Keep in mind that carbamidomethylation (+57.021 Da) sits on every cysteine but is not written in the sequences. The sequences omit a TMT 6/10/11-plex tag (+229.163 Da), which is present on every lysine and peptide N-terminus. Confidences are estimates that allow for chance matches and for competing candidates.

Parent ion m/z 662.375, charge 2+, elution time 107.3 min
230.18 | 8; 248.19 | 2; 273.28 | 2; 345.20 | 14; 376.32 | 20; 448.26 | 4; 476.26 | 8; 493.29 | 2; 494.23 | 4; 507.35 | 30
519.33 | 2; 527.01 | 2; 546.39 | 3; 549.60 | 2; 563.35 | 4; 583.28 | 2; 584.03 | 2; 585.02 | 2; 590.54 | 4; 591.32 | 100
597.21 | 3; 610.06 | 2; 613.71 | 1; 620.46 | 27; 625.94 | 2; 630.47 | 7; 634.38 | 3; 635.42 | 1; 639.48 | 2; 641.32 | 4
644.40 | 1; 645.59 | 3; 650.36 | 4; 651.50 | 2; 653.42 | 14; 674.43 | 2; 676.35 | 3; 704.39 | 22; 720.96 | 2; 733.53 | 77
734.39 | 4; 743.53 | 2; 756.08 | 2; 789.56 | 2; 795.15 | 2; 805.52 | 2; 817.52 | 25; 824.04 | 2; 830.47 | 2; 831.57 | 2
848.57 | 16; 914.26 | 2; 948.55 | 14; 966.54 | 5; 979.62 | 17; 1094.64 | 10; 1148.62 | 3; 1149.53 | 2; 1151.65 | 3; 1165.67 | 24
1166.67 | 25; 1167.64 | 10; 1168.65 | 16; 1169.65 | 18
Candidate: DMDIIMK
Probability: 0.99
PTMs: only the fixed ones | Molecular formula: C52[13C]8H104N10[15N]2O16S2 | Theoretical neutral mass: 1322.7344 Da | Explained intensity: 66% | Taxon: Homo sapiens | Observed mass: 1322.735 Da
Explained peaks: 591.32: b3; 733.53: y4; 507.35: y2; 620.46: y3; 817.52: b5; 704.39: b4; 376.32: y1; 979.62: y6; 848.57: y5; 345.20: b1; 948.55: b6; 653.42: precursor-H2O++; 476.26: b2; 734.39: y4 isotope; 563.35: a3; 448.26: a2; 676.35: a4; 830.47: y5-H2O; 789.56: a5

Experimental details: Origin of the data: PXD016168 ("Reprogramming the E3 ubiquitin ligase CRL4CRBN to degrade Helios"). The material is from Homo sapiens. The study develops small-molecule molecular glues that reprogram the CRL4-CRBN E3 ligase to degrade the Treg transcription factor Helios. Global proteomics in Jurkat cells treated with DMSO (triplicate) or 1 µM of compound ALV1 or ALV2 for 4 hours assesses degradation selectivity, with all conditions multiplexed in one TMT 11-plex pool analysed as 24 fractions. Conditions of this sample: run type: fraction series; strain: Jurkat; material: cells; health: T-cell acute lymphoblastic leukemia cell line; time: 4 hours; tmt channels: vehicle (DMSO) x3, ALV1 1 µM, ALV2 1 µM; fraction: 8. Digestion: trypsin. Precursors were fragmented using CID; instrument: Orbitrap Fusion Lumos. The fragment scans are low resolution (about ±0.5 m/z).